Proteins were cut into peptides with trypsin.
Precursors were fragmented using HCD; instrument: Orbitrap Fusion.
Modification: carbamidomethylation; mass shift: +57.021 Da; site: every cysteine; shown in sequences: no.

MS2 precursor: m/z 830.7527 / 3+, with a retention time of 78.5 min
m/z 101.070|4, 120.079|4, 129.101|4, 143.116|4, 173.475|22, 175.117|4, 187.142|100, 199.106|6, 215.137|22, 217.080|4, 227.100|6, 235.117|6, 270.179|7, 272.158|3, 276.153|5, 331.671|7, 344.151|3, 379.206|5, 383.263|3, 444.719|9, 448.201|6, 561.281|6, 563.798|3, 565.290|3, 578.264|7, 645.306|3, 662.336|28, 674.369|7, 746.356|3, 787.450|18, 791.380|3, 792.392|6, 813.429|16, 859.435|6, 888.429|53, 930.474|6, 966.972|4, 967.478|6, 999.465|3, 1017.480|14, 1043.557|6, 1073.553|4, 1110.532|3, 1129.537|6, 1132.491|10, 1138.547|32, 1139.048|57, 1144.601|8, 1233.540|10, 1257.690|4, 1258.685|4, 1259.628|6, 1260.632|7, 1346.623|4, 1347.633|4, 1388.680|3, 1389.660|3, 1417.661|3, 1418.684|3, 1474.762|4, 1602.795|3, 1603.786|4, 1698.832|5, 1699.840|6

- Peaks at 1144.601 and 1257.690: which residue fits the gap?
  Delta = 113.089; match: leucine or isoleucine (L/I) (residue mass 113.084).

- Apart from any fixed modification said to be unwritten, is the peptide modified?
  No, none.

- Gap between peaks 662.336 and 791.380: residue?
  The difference is 129.044, which corresponds to glutamate (E), residue mass 129.043.

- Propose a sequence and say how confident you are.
  TLGGQTPHPALALTDEPEPWGFR
P(correct): 99%

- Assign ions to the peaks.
  immonium Q 101.070, immonium F 120.079, y1 175.117, a2 187.142, int(TP) 199.106, b2 215.137, int(TD) 217.080, int(EP) 227.100, int(PH) 235.117, b3 272.158, y5^2+ 331.671, int(GGQT) 344.151, y3 379.206, y7^2+ 444.719, b12-18^2+ 563.798, y5-17 645.306, y5 662.336, y6 791.380, b8 792.392, y7 888.429, y17^2+ 966.972, y17^2+ isotope 967.478, y8-18 999.465, y21-18^2+ 1129.537, y9 1132.491, y21^2+ 1138.547, y21^2+ isotope 1139.048, b12 1144.601, y10 1233.540, b13 1257.690, b13 isotope 1258.685, y11 1346.623, y11 isotope 1347.633, y12 1417.661, b16 1602.795, b16 isotope 1603.786, y15 1698.832, b17 1699.840

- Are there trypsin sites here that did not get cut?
  No, none.

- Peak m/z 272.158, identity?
  The peak at m/z 272.158 is b3: the first 3 residues (TLG), charge 1+.

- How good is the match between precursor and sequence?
  The error is +0.9 ppm relative to the theoretical m/z of 830.7519.

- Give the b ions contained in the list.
  b2, b3, b8, b12, b13, b16 and b17.